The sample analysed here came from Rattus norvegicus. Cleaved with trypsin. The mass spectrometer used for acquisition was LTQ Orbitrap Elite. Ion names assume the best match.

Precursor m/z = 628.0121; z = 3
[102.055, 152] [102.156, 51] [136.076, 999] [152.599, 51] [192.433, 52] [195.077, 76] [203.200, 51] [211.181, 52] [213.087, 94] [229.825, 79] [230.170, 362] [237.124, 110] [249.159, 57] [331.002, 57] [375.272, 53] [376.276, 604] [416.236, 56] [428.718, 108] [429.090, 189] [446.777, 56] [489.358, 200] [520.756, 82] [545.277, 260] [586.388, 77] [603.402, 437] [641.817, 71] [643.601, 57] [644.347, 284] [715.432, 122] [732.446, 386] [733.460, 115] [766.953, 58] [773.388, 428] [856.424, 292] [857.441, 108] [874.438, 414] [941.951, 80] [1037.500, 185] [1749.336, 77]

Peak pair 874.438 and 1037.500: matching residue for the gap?
Difference 163.062, in line with tyrosine (Y) (residue mass 163.063).

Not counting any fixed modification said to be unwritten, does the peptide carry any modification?
Yes. Modification(s): a TMT 6/10/11-plex tag on the N-terminus and a TMT 6/10/11-plex tag on K12.

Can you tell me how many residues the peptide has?
Residues: 12.

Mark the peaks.
376.276 y1, 489.358 y2, 603.402 y3, 732.446 y4, 416.236 b2, 545.277 b3, 644.347 b4, 773.388 b5, 874.438 b6, 1037.500 b7, 856.424 b6-H2O, 102.055 imm E, 136.076 imm Y, 230.170 tag ion

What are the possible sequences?
[+229.1629]-ADEVETYLENLK[+229.1629], 99%

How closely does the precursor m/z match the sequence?
The theoretical value, m/z 628.0118, yields a relative error of +0.4 ppm.

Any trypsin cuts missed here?
None.